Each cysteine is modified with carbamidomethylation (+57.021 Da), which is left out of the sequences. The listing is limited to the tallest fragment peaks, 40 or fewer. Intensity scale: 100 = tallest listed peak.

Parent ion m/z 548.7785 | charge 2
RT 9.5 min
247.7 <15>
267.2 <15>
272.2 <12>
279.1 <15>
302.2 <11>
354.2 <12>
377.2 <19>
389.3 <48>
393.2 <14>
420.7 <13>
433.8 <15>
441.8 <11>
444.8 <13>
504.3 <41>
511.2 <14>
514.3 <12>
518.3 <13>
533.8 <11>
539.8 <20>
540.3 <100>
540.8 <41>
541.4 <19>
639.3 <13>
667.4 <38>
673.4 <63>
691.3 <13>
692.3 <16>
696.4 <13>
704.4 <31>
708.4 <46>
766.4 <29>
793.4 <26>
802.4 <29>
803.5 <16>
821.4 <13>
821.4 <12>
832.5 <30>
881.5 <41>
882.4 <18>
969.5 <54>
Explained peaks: 389.3 y3, 504.3 y4, 539.8 precursor-H2O++, 667.4 y5, 691.3 b6-NH3, 708.4 b6, 766.4 y6, 793.4 a7, 821.4 b7, 881.5 y7, 882.4 y7 13C
Ranked matches:
  KSDVYDLEK, 0.99
Modified residues: none
Molecular formula: C48H77N11O18
Calculated monoisotopic mass: 1095.5448 Da
Backbone bonds with an ion: 6 of 8
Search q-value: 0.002

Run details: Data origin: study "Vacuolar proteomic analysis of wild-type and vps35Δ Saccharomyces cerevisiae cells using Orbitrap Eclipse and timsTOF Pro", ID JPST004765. Sample from Saccharomyces cerevisiae. Sample conditions: strain: BY4741; material: isolated vacuoles; genotype: vps35 deletion; time: stationary phase. The peptides come from proteins digested with trypsin. Fragment tolerance: 0.5 m/z.